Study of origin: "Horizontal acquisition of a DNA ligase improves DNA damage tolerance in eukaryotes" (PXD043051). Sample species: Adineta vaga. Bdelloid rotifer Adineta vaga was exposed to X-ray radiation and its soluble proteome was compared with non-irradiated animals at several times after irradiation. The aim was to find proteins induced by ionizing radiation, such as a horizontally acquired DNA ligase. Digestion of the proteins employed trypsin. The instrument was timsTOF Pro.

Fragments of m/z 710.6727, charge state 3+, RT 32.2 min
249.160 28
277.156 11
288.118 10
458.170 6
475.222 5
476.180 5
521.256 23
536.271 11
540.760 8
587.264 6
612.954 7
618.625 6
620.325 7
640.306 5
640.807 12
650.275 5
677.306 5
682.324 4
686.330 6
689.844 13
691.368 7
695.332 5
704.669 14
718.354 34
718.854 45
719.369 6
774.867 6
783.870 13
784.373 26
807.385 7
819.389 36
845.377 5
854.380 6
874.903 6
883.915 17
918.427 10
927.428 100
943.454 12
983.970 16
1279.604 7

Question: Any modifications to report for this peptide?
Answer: No.

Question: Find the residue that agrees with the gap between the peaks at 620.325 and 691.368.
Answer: The gap is 71.043, which matches alanine (A), residue mass 71.037.

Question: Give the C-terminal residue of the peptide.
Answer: Lysine, i.e. K.

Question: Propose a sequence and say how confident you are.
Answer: YLSEAMGVAQHHDAVSGTEK - 99%

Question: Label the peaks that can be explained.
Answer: {"927.428": "y(18)²⁺", "718.854": "y(14)²⁺ isotope", "819.389": "y(16)²⁺", "718.354": "y(14)²⁺", "249.160": "a(2)", "521.256": "y(5)", "883.915": "y(17)²⁺", "983.970": "y(19)²⁺", "704.669": "p-H2O³⁺", "689.844": "y(13)²⁺", "783.870": "y(15)²⁺", "943.454": "y(9)", "277.156": "b(2)", "918.427": "y(18)-H2O²⁺", "288.118": "SEA internal", "540.760": "y(10)²⁺", "620.325": "y(6)", "691.368": "y(7)", "1279.604": "y(12)", "774.867": "y(15)-H2O²⁺", "618.625": "y(18)³⁺", "874.903": "y(17)-H2O²⁺", "677.306": "b(6)-H2O", "640.306": "y(12)²⁺", "475.222": "b(4)-H2O"}